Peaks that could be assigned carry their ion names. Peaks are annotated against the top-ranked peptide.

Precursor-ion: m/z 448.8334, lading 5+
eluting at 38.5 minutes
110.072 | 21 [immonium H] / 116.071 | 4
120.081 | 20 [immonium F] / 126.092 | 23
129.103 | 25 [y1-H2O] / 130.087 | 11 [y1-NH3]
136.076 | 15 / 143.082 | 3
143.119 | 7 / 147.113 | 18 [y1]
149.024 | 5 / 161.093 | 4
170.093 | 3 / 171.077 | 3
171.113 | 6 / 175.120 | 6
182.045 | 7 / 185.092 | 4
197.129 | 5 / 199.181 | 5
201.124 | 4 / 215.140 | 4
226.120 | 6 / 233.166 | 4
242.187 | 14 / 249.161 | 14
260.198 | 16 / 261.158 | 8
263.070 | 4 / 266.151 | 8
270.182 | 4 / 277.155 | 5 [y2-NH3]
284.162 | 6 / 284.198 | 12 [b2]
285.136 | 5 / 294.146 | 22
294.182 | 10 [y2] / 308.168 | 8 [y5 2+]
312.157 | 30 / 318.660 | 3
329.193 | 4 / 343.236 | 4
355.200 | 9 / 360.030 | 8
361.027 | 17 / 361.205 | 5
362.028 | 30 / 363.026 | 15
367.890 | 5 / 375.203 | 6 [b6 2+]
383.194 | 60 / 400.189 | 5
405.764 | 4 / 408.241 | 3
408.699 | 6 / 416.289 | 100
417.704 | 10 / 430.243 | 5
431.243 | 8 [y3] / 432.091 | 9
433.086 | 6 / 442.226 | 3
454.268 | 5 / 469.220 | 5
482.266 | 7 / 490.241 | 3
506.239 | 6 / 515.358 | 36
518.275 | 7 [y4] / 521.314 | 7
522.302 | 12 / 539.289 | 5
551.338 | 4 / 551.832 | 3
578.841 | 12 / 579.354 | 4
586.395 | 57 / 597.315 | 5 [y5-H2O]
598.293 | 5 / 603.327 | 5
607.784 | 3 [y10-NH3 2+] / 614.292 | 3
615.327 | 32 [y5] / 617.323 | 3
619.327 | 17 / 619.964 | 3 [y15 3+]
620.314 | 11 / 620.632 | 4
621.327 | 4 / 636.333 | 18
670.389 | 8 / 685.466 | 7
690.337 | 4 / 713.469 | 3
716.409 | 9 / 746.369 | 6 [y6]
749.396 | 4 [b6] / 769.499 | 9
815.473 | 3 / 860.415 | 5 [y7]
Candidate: (ac)-IKVDNHLFNKENMPSHFK
Match confidence: 0.98
Precursor error: +4.4 ppm
Matched intensity: 20%
Protein match: Phosphatidylinositol 5-phosphate 4-kinase type-2 alpha (PIP4K2A, P48426)
Location: 72-89
Protein's organism: Homo sapiens
Precursor neutral mass: 2239.131 Da
Order taken from the database: I1-K2, D4-H6, L7-E11

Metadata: The sample was prepared from Homo sapiens. Digestion of the proteins employed trypsin. Peptide fragmentation: HCD.